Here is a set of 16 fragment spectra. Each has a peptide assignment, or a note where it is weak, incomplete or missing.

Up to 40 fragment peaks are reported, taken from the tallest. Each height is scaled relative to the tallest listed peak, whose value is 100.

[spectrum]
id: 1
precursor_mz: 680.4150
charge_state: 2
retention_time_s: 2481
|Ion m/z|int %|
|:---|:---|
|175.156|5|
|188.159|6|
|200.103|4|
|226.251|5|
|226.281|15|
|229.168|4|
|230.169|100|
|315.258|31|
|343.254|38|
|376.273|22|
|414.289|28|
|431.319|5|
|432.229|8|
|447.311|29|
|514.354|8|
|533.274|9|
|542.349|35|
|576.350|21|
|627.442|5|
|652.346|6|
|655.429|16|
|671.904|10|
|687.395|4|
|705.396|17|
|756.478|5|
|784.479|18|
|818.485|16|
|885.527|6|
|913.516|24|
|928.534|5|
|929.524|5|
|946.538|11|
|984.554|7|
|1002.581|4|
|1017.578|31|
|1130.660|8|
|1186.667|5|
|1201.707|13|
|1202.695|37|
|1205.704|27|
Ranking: {"(tmt)-LAQLEEAK(tmt)": "high"}
Mods: a TMT 6/10/11-plex tag on the N-terminus and a TMT 6/10/11-plex tag on K8; Molecular formula: C55[13C]8H108N12[15N]2O18; Protein match: ATP synthase peripheral stalk subunit b, mitochondrial (ATP5PB, P24539); Protein's organism: Homo sapiens
Matched peaks: y1 (376.27); y2 (447.31); y3 (576.35); y4 (705.40); y5 (818.49); y6 (946.54); y7 (1017.58); b1 (343.25); b2 (414.29); b3 (542.35); b4 (655.43); b5 (784.48); b6 (913.52); b7 (984.55); y4-H2O (687.40); y6-H2O (928.53); y6-NH3 (929.52); a1 (315.26); a3 (514.35); a5 (756.48); a6 (885.53); prec-NH3++ (671.90); int AQ (200.10); whole tag (230.17)

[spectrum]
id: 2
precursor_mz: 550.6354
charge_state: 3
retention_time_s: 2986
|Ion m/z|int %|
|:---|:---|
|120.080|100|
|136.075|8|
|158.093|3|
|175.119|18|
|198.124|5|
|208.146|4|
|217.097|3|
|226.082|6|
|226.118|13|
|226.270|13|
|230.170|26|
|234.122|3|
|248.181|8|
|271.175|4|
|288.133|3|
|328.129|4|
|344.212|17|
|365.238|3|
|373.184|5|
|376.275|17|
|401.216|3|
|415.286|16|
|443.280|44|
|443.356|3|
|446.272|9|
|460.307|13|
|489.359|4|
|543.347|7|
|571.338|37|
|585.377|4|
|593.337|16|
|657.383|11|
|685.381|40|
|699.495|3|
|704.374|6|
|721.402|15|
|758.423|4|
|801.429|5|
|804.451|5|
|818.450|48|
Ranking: {"(tmt)-NVQTEC(cam)EALK(tmt)": "high"}
Mods: a TMT 6/10/11-plex tag on the N-terminus, carbamidomethylation on C6 and a TMT 6/10/11-plex tag on K10; Molecular formula: C64[13C]8H122N16[15N]2O23S; Protein match: Coiled-coil domain-containing protein 158 (CCDC158, Q5M9N0); Protein's organism: Homo sapiens
Matched peaks: y1 (376.28); y2 (489.36); b1 (344.21); b2 (443.28); b3 (571.34); b5 (801.43); a2 (415.29); a3 (543.35); whole tag (230.17)

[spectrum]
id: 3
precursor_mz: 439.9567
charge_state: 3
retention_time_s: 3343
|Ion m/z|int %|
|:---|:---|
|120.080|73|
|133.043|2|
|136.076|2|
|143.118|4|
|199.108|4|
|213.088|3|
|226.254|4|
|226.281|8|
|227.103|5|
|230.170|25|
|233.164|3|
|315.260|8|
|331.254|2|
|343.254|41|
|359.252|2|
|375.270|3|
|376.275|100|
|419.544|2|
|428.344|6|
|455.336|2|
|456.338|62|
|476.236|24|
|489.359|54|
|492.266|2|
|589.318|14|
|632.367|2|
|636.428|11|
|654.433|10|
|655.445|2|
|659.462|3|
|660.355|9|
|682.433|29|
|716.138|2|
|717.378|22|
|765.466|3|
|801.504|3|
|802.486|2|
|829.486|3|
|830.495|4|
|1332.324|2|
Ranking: {"(tmt)-LIPEFIK(tmt)": "high"}
Mods: a TMT 6/10/11-plex tag on the N-terminus and a TMT 6/10/11-plex tag on K7; Molecular formula: C59[13C]8H110N10[15N]2O14; Protein match: Raftlin (RFTN1, Q14699); Protein's organism: Homo sapiens
Matched peaks: y1 (376.28); y2 (489.36); y3 (636.43); y4 (765.47); b1 (343.25); b2 (456.34); b4 (682.43); y1-NH3 (359.25); a1 (315.26); a2 (428.34); a4 (654.43); int PE-CO (199.11); int PE (227.10); immonium F (120.08); whole tag (230.17)

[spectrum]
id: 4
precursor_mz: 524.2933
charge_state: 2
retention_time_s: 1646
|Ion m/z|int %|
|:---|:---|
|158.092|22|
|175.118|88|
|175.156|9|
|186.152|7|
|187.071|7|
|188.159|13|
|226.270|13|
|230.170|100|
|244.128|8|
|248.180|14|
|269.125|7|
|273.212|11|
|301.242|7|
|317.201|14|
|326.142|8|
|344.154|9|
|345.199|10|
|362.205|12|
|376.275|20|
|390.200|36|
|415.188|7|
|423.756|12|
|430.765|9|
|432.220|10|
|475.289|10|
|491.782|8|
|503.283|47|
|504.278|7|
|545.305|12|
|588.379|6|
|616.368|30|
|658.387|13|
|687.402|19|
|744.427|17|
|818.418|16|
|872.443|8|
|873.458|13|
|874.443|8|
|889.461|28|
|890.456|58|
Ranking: {"(tmt)-C(cam)LIAGER": "high"}
Mods: a TMT 6/10/11-plex tag on the N-terminus and carbamidomethylation on C1; Molecular formula: C41[13C]4H79N12[15N]O13S; Protein match: Sodium/hydrogen exchanger 1 (SLC9A1, P19634); Protein's organism: Homo sapiens
Matched peaks: y1 (175.12); y4 (432.22); y5 (545.31); y6 (658.39); b1 (390.20); b2 (503.28); b3 (616.37); b4 (687.40); b5 (744.43); b6 (873.46); y1-NH3 (158.09); y3-NH3 (344.15); y4-NH3 (415.19); a1 (362.21); a2 (475.29); a3 (588.38); int GE (187.07); whole tag (230.17)

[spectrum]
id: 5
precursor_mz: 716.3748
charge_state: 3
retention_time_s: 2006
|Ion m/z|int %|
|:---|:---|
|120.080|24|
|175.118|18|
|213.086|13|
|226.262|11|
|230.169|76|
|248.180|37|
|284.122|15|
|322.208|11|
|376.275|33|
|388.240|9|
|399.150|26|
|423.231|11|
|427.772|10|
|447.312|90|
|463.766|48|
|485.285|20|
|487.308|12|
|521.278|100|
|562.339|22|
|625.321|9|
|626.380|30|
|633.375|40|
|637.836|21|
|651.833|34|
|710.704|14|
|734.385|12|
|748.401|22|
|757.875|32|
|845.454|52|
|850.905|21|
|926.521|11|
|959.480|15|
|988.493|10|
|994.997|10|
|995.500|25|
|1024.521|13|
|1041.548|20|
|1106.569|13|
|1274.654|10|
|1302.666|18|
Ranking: {"(tmt)-GTVRPANDFNPDADAK(tmt) via the M+1 peak": "fairly high"}
Mods: a TMT 6/10/11-plex tag on the N-terminus and a TMT 6/10/11-plex tag on K16; Molecular formula: C87[13C]8H150N24[15N]2O30
Matched peaks: y1 (376.28); y2 (447.31); y3 (562.34); y4 (633.38); y5 (748.40); y6 (845.45); y6++ (423.23); y8 (1106.57); b2 (388.24); b3 (487.31); b4++ (322.21); b4-NH3 (626.38); int PDA (284.12); int PDAD (399.15); immonium F (120.08); whole tag (230.17)

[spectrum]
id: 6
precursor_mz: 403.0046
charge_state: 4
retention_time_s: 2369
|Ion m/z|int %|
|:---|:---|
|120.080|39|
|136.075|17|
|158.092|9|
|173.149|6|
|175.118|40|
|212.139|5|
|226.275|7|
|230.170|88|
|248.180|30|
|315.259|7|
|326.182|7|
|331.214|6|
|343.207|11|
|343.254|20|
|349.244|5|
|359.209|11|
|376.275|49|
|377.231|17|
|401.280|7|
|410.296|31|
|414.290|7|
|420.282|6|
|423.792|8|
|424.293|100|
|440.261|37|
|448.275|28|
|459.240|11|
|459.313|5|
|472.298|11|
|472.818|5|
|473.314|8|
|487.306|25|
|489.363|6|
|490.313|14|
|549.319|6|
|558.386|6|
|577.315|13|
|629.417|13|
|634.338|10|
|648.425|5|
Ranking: {"(tmt)-LFK(tmt)PPQPPAR": "high"}
Mods: a TMT 6/10/11-plex tag on the N-terminus and a TMT 6/10/11-plex tag on K3; Molecular formula: C71[13C]8H127N17[15N]2O16; Protein match: Eukaryotic translation initiation factor 3 subunit H (EIF3H, O15372); Protein's organism: Homo sapiens
Matched peaks: y1 (175.12); y3 (343.21); y4 (440.26); b1 (343.25); b3++ (424.29); b4++ (472.82); y1-NH3 (158.09); y3-NH3 (326.18); a1 (315.26); immonium F (120.08); whole tag (230.17)

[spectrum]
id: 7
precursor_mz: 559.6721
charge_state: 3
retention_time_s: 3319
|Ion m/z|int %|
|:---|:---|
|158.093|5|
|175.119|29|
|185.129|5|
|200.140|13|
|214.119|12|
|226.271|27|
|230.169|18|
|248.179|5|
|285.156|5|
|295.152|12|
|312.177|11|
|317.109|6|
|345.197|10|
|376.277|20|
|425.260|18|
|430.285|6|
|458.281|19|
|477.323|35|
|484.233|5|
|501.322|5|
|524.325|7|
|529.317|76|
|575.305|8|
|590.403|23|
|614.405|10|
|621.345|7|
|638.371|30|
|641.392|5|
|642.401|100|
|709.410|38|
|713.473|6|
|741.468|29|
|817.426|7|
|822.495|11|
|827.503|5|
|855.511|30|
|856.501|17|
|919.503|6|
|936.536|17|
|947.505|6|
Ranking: {"(tmt)-DIALVNLANVLHR": "high"}
Mods: a TMT 6/10/11-plex tag on the N-terminus; Molecular formula: C72[13C]4H130N21[15N]O20; Protein match: Tetratricopeptide repeat protein 17 (TTC17, Q96AE7); Protein's organism: Homo sapiens
Matched peaks: y1 (175.12); y2 (312.18); y3 (425.26); y4 (524.33); y5 (638.37); y6 (709.41); y7 (822.50); y8 (936.54); b1 (345.20); b2 (458.28); b3 (529.32); b4 (642.40); b5 (741.47); b6 (855.51); y1-NH3 (158.09); y2-NH3 (295.15); y5-NH3 (621.35); y8-NH3 (919.50); a2 (430.29); a3 (501.32); a4 (614.41); a5 (713.47); int IA (185.13); int VN (214.12); int ANV (285.16); whole tag (230.17)

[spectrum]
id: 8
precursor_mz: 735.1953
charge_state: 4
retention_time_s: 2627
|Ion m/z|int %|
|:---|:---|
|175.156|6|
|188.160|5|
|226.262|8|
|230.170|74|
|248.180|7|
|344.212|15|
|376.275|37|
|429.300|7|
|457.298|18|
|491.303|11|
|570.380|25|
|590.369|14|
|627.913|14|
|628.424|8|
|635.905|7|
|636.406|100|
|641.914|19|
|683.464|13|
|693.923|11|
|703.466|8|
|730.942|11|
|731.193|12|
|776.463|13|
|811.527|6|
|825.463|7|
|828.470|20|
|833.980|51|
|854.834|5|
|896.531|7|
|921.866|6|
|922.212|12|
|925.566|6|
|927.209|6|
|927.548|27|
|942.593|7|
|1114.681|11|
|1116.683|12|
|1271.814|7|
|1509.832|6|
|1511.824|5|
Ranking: {"(tmt)-NLLIQNK(tmt)PGDDPNK(tmt)IVDK(tmt)": "high"}
Mods: a TMT 6/10/11-plex tag on the N-terminus, a TMT 6/10/11-plex tag on K7, a TMT 6/10/11-plex tag on K14 and a TMT 6/10/11-plex tag on K18; Molecular formula: C120[13C]16H229N29[15N]4O37; Protein match: Nuclear pore complex protein Nup214 (NUP214, P35658); Protein's organism: Homo sapiens
Matched peaks: y1 (376.28); y2 (491.30); y3 (590.37); y7 (1271.81); y7++ (636.41); y8++ (693.92); y11++ (828.47); b1 (344.21); b2 (457.30); b3 (570.38); b4 (683.46); b5 (811.53); b6 (925.57); b7++ (641.91); b10++ (776.46); b11++ (833.98); b17+++ (854.83); b11-NH3++ (825.46); a2 (429.30); prec-NH3++++ (730.94); whole tag (230.17); prec-NH3++++ isotope (731.19)

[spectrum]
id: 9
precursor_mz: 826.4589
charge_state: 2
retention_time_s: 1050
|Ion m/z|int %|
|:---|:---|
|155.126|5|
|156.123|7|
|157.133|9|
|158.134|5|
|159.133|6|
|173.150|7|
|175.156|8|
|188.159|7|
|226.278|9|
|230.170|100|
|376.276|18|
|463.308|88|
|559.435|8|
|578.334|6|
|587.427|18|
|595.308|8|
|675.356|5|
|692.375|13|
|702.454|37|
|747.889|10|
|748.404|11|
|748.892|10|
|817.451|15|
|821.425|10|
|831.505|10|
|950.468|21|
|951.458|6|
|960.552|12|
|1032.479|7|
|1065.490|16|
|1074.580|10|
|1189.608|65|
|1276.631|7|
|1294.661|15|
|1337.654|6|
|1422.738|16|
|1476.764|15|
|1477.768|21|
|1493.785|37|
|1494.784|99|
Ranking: {"(tmt)-K(tmt)DEENDSK(tmt)": "high"}
Mods: a TMT 6/10/11-plex tag on the N-terminus, a TMT 6/10/11-plex tag on K1 and a TMT 6/10/11-plex tag on K8; Molecular formula: C61[13C]12H121N14[15N]3O25; Protein match: Cytoplasmic dynein 1 intermediate chain 2 (DYNC1I2, Q13409); Protein's organism: Homo sapiens
Matched peaks: y1 (376.28); y2 (463.31); y3 (578.33); y4 (692.38); y5 (821.43); y6 (950.47); y7 (1065.49); b1 (587.43); b2 (702.45); b5 (1074.58); b6 (1189.61); b6++ (595.31); b7 (1276.63); y4-NH3 (675.36); a1 (559.44); prec-H2O++ (817.45); whole tag (230.17)

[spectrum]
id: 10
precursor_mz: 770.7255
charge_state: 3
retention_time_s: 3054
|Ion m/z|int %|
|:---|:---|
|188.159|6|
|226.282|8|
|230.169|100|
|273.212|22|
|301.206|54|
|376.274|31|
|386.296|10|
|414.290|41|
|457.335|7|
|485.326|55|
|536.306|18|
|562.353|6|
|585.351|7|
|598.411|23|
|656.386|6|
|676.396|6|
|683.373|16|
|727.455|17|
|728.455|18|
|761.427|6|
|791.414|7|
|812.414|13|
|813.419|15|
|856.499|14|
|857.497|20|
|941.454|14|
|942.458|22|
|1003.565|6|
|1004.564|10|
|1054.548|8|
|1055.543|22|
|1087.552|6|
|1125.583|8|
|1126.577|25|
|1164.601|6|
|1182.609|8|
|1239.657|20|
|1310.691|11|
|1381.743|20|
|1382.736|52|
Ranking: {"(tmt)-VQQATSENMGLMDNWK(tmt)": "fairly high"}
Mods: a TMT 6/10/11-plex tag on the N-terminus and a TMT 6/10/11-plex tag on K16; Molecular formula: C93[13C]8H162N24[15N]2O31S2; Protein match: CAP-Gly domain-containing linker protein 2 (CLIP2, Q9UDT6); Protein's organism: Homo sapiens
Matched peaks: y1 (376.27); y2 (562.35); y3 (676.40); y4 (791.41); b3 (585.35); b4 (656.39); b8 (1087.55); whole tag (230.17)

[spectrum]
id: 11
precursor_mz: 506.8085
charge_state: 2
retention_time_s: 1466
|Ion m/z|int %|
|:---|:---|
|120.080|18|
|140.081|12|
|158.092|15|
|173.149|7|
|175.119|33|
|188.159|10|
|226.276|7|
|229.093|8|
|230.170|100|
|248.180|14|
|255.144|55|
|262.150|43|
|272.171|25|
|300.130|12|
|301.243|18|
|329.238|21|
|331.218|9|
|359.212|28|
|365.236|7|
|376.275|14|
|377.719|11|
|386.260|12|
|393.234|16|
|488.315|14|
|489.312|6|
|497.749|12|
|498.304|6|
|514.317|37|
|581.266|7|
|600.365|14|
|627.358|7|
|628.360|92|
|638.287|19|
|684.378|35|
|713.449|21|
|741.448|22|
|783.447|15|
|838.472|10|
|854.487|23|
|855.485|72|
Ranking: {"(tmt)-VGQNLPR": "high"}
Mods: a TMT 6/10/11-plex tag on the N-terminus; Molecular formula: C41[13C]4H78N13[15N]O12; Protein match: Protein AAR2 homolog (AAR2, Q9Y312); Protein's organism: Homo sapiens
Matched peaks: y1 (175.12); y2 (272.17); y5 (627.36); y6 (684.38); b1 (329.24); b2 (386.26); b3 (514.32); b4 (628.36); b5 (741.45); y1-NH3 (158.09); y2-NH3 (255.14); a1 (301.24); a4 (600.37); a5 (713.45); int GQN (300.13); whole tag (230.17)

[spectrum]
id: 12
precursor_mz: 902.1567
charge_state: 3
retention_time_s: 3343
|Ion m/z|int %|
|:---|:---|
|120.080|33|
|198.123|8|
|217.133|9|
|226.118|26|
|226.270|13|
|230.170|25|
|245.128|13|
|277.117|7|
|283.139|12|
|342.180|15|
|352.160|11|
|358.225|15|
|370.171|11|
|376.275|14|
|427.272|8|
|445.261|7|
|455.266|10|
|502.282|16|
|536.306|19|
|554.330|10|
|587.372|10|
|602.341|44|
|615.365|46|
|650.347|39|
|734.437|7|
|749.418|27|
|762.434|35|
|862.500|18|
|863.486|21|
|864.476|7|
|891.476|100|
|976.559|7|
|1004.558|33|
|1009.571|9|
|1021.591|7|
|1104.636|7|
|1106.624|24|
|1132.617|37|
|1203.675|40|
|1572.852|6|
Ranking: {"(tmt)-QSGLFEIQPQGSPPFLVNC(cam)K(tmt)": "high"}
Mods: a TMT 6/10/11-plex tag on the N-terminus, carbamidomethylation on C19 and a TMT 6/10/11-plex tag on K20; Molecular formula: C117[13C]8H196N28[15N]2O34S; Protein match: Angiopoietin-related protein 4 (ANGPTL4, Q9BY76); Protein's organism: Homo sapiens
Matched peaks: y1 (376.28); y2 (536.31); y3 (650.35); y4 (749.42); y5 (862.50); y6 (1009.57); y7 (1106.62); y8 (1203.68); y8++ (602.34); y12 (1572.85); b1 (358.23); b2 (445.26); b3 (502.28); b4 (615.37); b5 (762.43); b6 (891.48); b7 (1004.56); b8 (1132.62); a4 (587.37); a5 (734.44); a6 (863.49); a7 (976.56); int QP-CO (198.12); int PF-CO (217.13); int QP (226.12); int PF (245.13); int FE (277.12); int PQG (283.14); int PPF (342.18); int PQGS (370.17); int PPFL (455.27); int PPFLV (554.33); immonium F (120.08); whole tag (230.17)

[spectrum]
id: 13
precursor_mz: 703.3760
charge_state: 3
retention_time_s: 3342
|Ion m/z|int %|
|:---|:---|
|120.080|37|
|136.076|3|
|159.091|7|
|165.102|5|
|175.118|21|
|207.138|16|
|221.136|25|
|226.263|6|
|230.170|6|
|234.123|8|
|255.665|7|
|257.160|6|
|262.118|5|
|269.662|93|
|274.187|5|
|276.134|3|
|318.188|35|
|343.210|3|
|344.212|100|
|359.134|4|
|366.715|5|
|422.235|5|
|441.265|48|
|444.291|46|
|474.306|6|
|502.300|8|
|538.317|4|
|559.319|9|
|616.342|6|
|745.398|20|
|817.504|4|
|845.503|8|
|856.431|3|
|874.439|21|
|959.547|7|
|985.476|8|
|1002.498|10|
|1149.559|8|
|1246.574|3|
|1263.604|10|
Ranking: {"(tmt)-NPPPPINFQEWDGLVR": "high"}
Mods: a TMT 6/10/11-plex tag on the N-terminus; Molecular formula: C95[13C]4H147N24[15N]O26; Protein match: Dimethyladenosine transferase (DIMT1, Q9UNQ2); Protein's organism: Homo sapiens
Matched peaks: y1 (175.12); y2 (274.19); y4 (444.29); y5 (559.32); y6 (745.40); y7 (874.44); y8 (1002.50); y9 (1149.56); y10 (1263.60); b1 (344.21); b2 (441.27); b3 (538.32); b6 (845.50); b7 (959.55); y2-NH3 (257.16); y7-H2O (856.43); y8-NH3 (985.48); y10-NH3 (1246.57); int NF-CO (234.12); int NF (262.12); int FQ (276.13); int WDG (359.13); int PPIN (422.24); int PPPPI (502.30); int PPPPIN (616.34); immonium F (120.08); immonium W (159.09); whole tag (230.17)

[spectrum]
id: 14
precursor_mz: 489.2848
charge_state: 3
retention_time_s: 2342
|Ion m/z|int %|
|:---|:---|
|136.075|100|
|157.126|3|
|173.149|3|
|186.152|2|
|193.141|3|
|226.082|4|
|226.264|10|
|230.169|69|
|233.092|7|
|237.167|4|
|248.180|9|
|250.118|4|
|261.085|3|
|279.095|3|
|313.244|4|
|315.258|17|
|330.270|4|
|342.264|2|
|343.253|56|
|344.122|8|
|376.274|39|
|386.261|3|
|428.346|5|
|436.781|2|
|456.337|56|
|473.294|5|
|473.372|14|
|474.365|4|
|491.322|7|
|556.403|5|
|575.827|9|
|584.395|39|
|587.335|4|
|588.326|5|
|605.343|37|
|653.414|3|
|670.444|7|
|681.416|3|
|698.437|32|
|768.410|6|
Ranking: {"(tmt)-ILQNYDNK(tmt)": "high"}
Mods: a TMT 6/10/11-plex tag on the N-terminus and a TMT 6/10/11-plex tag on K8; Molecular formula: C60[13C]8H110N14[15N]2O19
Matched peaks: y1 (376.27); y3 (605.34); y4 (768.41); b1 (343.25); b2 (456.34); b3 (584.40); b4 (698.44); y2-NH3 (473.29); y3-H2O (587.34); b4-NH3 (681.42); a1 (315.26); a2 (428.35); a3 (556.40); a4 (670.44); int YD (279.10); immonium Y (136.08); whole tag (230.17)

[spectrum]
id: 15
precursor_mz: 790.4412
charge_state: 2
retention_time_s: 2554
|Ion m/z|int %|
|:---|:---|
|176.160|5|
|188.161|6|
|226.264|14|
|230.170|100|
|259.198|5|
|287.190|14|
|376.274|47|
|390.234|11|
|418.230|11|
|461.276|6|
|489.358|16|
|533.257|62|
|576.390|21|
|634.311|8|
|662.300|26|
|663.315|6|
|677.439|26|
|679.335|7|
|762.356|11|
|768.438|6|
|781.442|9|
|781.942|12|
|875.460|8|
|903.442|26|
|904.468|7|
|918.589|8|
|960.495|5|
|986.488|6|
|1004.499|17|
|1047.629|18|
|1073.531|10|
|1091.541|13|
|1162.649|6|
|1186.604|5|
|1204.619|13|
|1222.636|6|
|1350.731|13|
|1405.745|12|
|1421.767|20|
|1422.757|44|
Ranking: {"(tmt)-GMDEQLTSLK(tmt)": "high"}
Mods: a TMT 6/10/11-plex tag on the N-terminus and a TMT 6/10/11-plex tag on K10; Molecular formula: C62[13C]8H120N14[15N]2O22S; Protein match: Utrophin (UTRN, P46939); Protein's organism: Homo sapiens
Matched peaks: y1 (376.27); y2 (489.36); y3 (576.39); y4 (677.44); y6 (918.59); y7 (1047.63); y8 (1162.65); b1 (287.19); b2 (418.23); b3 (533.26); b4 (662.30); b6 (903.44); b7 (1004.50); b7-H2O (986.49); b9-H2O (1186.60); a1 (259.20); a2 (390.23); prec-H2O++ (781.44); whole tag (230.17); prec-H2O++ isotope (781.94)

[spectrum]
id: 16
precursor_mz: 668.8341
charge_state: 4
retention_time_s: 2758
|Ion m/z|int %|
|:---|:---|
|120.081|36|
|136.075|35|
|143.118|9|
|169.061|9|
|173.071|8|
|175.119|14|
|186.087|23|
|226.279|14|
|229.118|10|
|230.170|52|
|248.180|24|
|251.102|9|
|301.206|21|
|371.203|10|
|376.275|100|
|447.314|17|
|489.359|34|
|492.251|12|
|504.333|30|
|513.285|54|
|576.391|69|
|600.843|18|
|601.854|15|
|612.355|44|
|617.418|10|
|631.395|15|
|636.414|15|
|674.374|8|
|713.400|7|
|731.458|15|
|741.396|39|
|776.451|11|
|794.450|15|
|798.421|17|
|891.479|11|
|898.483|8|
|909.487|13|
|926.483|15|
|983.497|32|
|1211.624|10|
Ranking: {"(tmt)-TDTGSENSEQIANFPSGNFAK(tmt)": "low"}
Matched peaks: y1 (376.28); y2 (447.31); immonium F (120.08); whole tag (230.17)

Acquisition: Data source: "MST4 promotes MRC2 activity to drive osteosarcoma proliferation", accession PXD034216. Organism: Homo sapiens. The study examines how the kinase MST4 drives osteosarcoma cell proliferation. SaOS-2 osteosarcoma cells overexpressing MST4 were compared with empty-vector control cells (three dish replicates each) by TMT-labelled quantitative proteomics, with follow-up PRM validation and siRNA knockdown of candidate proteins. Conditions of this sample: strain: SaOS-2; material: osteosarcoma cells; tmt mix: MST4 overexpression and empty vector control, three replicates each. Cleavage enzyme: trypsin. How were the spectra acquired? On Orbitrap Fusion, using HCD.